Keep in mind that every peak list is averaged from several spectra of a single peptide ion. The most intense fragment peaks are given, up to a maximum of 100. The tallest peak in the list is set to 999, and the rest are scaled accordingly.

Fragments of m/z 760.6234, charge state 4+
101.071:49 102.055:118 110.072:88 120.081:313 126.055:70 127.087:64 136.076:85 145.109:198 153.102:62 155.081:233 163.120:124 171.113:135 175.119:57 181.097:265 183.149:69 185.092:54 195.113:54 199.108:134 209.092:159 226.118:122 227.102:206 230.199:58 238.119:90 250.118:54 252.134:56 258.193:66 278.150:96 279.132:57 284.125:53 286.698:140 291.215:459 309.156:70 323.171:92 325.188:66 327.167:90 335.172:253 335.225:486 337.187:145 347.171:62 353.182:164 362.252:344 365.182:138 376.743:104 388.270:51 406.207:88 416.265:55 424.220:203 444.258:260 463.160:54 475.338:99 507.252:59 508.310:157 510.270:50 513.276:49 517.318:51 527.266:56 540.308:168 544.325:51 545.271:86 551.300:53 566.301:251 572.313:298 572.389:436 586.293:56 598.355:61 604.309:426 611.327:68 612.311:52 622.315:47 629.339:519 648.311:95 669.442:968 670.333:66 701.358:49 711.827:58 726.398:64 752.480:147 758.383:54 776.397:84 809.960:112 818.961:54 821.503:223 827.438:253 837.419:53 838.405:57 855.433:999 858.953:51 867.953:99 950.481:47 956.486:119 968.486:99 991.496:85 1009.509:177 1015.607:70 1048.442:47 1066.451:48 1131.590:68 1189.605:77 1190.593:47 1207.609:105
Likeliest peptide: (+144.10)-LGEQGPEPGPTPPQTPT(+79.97)PPST(+79.97)PPLAK(+144.10) - tentative, 50%; or (+144.10)-LGEQGPEPGPTPPQT(+79.97)PTPPST(+79.97)PPLAK(+144.10) - tentative, 45%
Too few site-determining ions to place the modification firmly.
Source protein: Rho GTPase-activating protein 17 (Arhgap17, Q3UIA2)
Residues: 720-745
Matched peaks, assuming the first: 101.071 [imm. Q], 102.055 [imm. E], 127.087 [GP-CO internal], 145.109 [cleaved tag], 155.081 [GP internal], 171.113 [PT-CO internal], 181.097 [PT-H2O internal], 185.092 [PS internal], 195.113 [PP internal], 199.108 [PT internal], 209.092 [PE-H2O internal], 226.118 [PQ internal], 227.102 [PE internal], 230.199 [a1+], 252.134 [PGP internal], 258.193 [b1+], 284.125 [GPE internal], 286.698 [y4++], 291.215 [y1+], 309.156 [PQT-H2O internal], 323.171 [PPQ internal], 327.167 [PQT internal], 335.225 [y5++], 353.182 [PGPT internal], 362.252 [y2+], 376.743 [y6-H3PO4++], 416.265 [a3+], 424.220 [TPPQ internal], 444.258 [b3+], 463.160 [T(+79.97)PPS internal], 475.338 [y3+], 517.318 [y9-H3PO4++], 544.325 [a4+], 566.301 [y9++], 572.313 [b4+], 572.389 [y4+], 611.327 [b5-H2O+], 612.311 [b5-NH3+], 622.315 [PTPPQT internal], 629.339 [b5+], 669.442 [y5+], 726.398 [b6+], 752.480 [y6-H3PO4+], 827.438 [a7+], 837.419 [b7-H2O+], 838.405 [b7-NH3+], 855.433 [b7+], 867.953 [y15-H3PO4++], 991.496 [b9-H2O+], 1009.509 [b9+], 1131.590 [y9+], 1189.605 [b11-H2O+], 1190.593 [b11-NH3+], 1207.609 [b11+]

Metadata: This one is from Mus musculus. The method of fragmentation was HCD.